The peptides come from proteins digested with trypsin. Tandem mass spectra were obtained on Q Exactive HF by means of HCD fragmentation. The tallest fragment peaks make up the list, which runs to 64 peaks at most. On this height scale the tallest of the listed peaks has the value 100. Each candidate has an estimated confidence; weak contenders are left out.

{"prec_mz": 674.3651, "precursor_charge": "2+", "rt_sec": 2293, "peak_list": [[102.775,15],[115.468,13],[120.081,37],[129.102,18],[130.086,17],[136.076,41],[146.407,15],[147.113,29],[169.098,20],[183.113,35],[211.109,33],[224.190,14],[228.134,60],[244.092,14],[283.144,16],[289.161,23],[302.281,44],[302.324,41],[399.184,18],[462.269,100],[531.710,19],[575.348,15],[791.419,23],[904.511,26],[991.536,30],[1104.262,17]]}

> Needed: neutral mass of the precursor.
First m/z − 1.00728, then × 2: 1346.716 Da.

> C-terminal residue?
Lysine [K].

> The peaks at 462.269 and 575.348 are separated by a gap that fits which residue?
Between the peaks lies a gap of 113.079, matching leucine or isoleucine (L/I), for which the residue mass is 113.084.

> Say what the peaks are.
147.113 is y1 +K, 462.269 is y4 +PAF, 575.348 is y5 +L, 791.419 is y7 +SE, 904.511 is y8 +L, 991.536 is y9 +S, 228.134 is b2 +LN, 129.102 is y1-H2O, 130.086 is y1-NH3, 211.109 is b2-NH3, 169.098 is int. PA, 244.092 is int. NE, 120.081 is imm(F)

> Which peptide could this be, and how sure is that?
LNESLSELPAFK - 0.99

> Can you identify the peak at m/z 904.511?
m/z 904.511 is labelled y8, which refers to the last 8 residues (LSELPAFK), charge 1+.

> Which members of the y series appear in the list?
y1, y4, y5, y7, y8 and y9.

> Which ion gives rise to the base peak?
m/z 462.269 represents y4, namely the last 4 residues (PAFK), charge 1+.

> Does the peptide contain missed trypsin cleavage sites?
No missed sites.